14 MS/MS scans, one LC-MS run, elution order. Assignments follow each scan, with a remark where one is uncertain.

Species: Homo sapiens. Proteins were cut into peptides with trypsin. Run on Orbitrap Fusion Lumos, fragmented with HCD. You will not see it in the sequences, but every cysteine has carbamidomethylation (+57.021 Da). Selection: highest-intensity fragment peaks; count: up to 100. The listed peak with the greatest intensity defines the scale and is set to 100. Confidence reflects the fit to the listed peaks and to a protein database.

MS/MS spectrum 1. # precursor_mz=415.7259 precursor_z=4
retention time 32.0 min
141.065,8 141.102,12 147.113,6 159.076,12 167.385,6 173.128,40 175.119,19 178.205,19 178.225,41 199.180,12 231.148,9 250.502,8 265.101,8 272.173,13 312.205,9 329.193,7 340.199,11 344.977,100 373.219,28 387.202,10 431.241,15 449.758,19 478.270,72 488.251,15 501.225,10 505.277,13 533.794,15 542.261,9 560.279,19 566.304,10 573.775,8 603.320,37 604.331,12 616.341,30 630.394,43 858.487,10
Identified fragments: [(175.119, "y1"), (272.173, "y2"), (329.193, "b3-H2O"), (373.219, "y3"), (478.270, "y7^2"), (488.251, "y4"), (533.794, "y8-NH3^2"), (560.279, "b5-NH3"), (616.341, "y5"), (858.487, "y6")]
Possible peptides: {"KFAETQPK[GG]KDTPR": "high, 95%"}
Cleavages seen: 7 of 12 | Observed mass: 1658.874 Da

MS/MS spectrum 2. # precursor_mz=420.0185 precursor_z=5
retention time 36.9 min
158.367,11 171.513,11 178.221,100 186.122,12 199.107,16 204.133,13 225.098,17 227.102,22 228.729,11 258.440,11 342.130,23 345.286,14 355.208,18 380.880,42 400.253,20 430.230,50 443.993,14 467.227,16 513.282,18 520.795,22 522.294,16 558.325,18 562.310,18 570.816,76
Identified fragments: [(186.122, "y2-H2O"), (199.107, "int EP-CO"), (204.133, "y2"), (227.102, "int EP"), (342.130, "int PED"), (380.880, "y10^3"), (400.253, "y7^2"), (430.230, "y4"), (513.282, "b4"), (522.294, "y9^2"), (558.325, "y5"), (562.310, "y10-NH3^2"), (570.816, "y10^2")]
Possible peptides: {"VGK[GG]NEQGEPEDLKKPEGK": "high, 90%"}
Cleavages seen: 7 of 17 | Observed mass: 2095.056 Da

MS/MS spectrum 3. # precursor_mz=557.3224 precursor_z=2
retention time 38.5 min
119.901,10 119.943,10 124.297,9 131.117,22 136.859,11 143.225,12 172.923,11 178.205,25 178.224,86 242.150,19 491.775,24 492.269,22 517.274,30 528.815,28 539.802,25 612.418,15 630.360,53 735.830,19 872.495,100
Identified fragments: [(242.150, "b2"), (491.775, "y7-H2O^2"), (492.269, "y7-NH3^2"), (517.274, "y4"), (630.360, "y5"), (872.495, "y6")]
Possible peptides: {"LQK[GG]LNEVR": "high, 90%"}
Cleavages seen: 3 of 7 | Observed mass: 1112.630 Da

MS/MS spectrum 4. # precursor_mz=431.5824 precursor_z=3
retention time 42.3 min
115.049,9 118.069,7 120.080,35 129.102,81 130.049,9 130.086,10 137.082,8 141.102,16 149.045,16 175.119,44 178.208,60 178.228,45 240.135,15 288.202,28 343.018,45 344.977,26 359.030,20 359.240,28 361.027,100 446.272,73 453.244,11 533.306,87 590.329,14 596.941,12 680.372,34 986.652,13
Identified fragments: [(120.080, "F immonium"), (175.119, "y1"), (288.202, "y2"), (359.240, "y3"), (446.272, "y4"), (533.306, "y5"), (590.329, "y9^2"), (680.372, "y6")]
Possible peptides: {"LK[GG]EKFSSALR": "low, 50%", "LKEK[GG]FSSALR": "low, 45%"}
These differ only in where the modification sits.
Observed mass: 1291.725 Da

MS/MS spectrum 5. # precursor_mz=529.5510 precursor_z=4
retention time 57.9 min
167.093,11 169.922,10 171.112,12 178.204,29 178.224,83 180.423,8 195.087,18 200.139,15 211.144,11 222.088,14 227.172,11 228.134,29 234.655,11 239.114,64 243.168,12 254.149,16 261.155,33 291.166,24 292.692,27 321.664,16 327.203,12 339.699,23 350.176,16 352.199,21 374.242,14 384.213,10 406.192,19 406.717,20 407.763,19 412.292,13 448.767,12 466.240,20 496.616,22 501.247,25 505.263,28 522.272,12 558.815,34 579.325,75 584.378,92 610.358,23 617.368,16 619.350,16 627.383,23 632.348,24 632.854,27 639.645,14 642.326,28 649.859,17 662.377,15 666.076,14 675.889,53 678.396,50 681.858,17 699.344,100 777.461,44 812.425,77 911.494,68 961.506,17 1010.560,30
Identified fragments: [(261.155, "y2"), (292.692, "y5^2"), (374.242, "y3"), (558.815, "y10^2"), (584.378, "y5"), (610.358, "b6"), (632.348, "y11^2"), (632.854, "y11^2 iso1")]
Possible peptides: {"KPGVIDK[GG]FTSDTKPIINK": "low, 60%", "K[GG]PGVIDKFTSDTKPIINK": "very low, 20%", "KPGVIDKFTSDTK[GG]PIINK": "very low, 10%"}
These differ only in where the modification sits.
Observed mass: 2114.175 Da

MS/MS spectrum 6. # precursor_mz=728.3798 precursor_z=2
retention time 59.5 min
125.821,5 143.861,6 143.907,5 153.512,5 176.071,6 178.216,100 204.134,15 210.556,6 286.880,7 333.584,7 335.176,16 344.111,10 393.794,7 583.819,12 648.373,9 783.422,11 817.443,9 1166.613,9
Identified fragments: [(204.134, "y2"), (335.176, "y3"), (583.819, "y9^2"), (648.373, "y6"), (1166.613, "y9")]
Possible peptides: {"STTFEK[GG]SLLMGK": "high, 90%"}
Cleavages seen: 4 of 11 | Observed mass: 1454.745 Da

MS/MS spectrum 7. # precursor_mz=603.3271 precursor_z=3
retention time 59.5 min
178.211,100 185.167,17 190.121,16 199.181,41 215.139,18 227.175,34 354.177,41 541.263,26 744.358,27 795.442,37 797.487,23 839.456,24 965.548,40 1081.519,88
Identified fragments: [(744.358, "b6"), (795.442, "y7"), (965.548, "y9")]
Possible peptides: {"SK[GG]VDEAVAVLQAHQAK": "low, 60%"}
Observed mass: 1806.959 Da

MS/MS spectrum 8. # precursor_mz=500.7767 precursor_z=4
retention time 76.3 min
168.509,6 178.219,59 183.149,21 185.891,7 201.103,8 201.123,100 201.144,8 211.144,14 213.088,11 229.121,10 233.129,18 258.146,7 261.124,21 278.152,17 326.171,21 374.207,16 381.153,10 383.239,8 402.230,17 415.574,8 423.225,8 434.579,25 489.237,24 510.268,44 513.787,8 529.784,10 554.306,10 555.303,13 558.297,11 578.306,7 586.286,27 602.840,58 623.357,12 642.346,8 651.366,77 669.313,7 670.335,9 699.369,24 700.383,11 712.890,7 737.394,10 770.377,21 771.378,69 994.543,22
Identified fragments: [(183.149, "int PI-CO"), (211.144, "int PI"), (213.088, "b2"), (233.129, "int PY-CO"), (258.146, "y2-H2O"), (261.124, "int PY"), (326.171, "b3"), (374.207, "int IPY"), (402.230, "y9^3"), (423.225, "b4"), (434.579, "y10^3"), (510.268, "y4"), (554.306, "y8^2"), (558.297, "a5"), (586.286, "b5"), (602.840, "y9^2"), (623.357, "y5"), (651.366, "y10^2"), (699.369, "b6"), (994.543, "y7")]
Possible peptides: {"DPIPYLPPLEK[GG]LPHEK": "very high, 99%"}
Cleavages seen: 10 of 15 | Observed mass: 1999.078 Da

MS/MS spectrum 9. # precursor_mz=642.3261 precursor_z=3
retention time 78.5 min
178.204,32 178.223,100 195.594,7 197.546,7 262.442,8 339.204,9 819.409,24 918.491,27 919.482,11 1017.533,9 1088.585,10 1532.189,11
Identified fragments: [(819.409, "y6"), (918.491, "y7"), (1017.533, "y8"), (1088.585, "y9")]
Possible peptides: {"EAALSYMAAVVNANMK[GG]K": "high, 85%"}
Cleavages seen: 4 of 16 | Observed mass: 1923.956 Da

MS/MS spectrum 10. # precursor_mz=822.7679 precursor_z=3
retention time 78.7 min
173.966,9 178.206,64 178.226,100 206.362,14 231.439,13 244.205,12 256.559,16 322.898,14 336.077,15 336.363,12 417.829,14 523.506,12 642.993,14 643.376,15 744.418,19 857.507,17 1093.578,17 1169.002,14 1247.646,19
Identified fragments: [(643.376, "y6"), (744.418, "y7"), (857.507, "y8")]
Possible peptides: {"[Gln->pyro-Glu]-QLEVVHTLDGK[GG]EYITPAQISK": "low, 60%"}
Observed mass: 2465.282 Da

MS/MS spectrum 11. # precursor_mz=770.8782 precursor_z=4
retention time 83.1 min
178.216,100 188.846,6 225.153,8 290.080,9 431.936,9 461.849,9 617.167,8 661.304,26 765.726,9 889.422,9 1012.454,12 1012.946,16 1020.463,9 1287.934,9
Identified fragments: [(661.304, "y6"), (889.422, "y8"), (1012.946, "y17-H2O^2"), (1020.463, "y9")]
Possible peptides: {"LGIPQK[GG]SLSCSEEFKELMDLPTCGAR": "very low, 30%", "LGIPQKSLSCSEEFK[GG]ELMDLPTCGAR": "very low, 30%"}
These differ only in where the modification sits.
Observed mass: 3079.484 Da

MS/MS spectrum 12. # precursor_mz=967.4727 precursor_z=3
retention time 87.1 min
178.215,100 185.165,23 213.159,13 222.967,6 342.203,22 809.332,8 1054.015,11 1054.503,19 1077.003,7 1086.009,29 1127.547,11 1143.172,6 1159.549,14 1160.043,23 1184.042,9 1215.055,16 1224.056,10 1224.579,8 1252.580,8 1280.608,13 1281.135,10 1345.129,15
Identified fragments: [(185.165, "a2"), (213.159, "b2"), (342.203, "b3"), (809.332, "y6"), (1054.015, "y17-CH4SO^2"), (1077.003, "y17-H2O^2"), (1086.009, "y17^2"), (1127.547, "y18-CH4SO^2"), (1159.549, "y18^2"), (1160.043, "y18^2 iso1"), (1215.055, "y19-NH3^2")]
Possible peptides: {"LVEIQFPAEHGWK[GG]ESLLGDM[Oxidation]EWR": "low, 60%"}
Observed mass: 2899.396 Da

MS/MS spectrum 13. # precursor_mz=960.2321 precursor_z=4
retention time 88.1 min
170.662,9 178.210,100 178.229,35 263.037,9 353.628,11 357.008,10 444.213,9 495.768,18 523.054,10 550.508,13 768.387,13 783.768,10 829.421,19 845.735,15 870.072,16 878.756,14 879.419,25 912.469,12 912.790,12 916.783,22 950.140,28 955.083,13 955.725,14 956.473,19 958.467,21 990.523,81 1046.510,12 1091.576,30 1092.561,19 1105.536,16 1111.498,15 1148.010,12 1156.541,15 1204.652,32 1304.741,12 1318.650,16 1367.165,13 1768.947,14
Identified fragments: [(495.768, "y8^2"), (829.421, "b7"), (845.735, "b21^3"), (878.756, "b22^3"), (950.140, "b24^3"), (955.725, "p-H2O^4"), (958.467, "b8"), (990.523, "y8"), (1091.576, "y9"), (1105.536, "b9"), (1111.498, "b19^2"), (1204.652, "y10"), (1318.650, "y22^2")]
Possible peptides: {"LRFPAEDEFPDLSAHNNHMAK[GG]VLTPELYAELR": "high, 90%"}
Cleavages seen: 9 of 31 | Observed mass: 3836.899 Da

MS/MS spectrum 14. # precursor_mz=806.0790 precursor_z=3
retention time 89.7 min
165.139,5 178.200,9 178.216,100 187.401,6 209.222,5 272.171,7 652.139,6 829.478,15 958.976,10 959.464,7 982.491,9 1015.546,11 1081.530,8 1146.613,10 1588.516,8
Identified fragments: [(272.171, "y2"), (829.478, "y6"), (1146.613, "y9")]
Possible peptides: {"EATEEQSALPTLMSVMLAK[GG]PR": "low, 60%"}
Observed mass: 2415.215 Da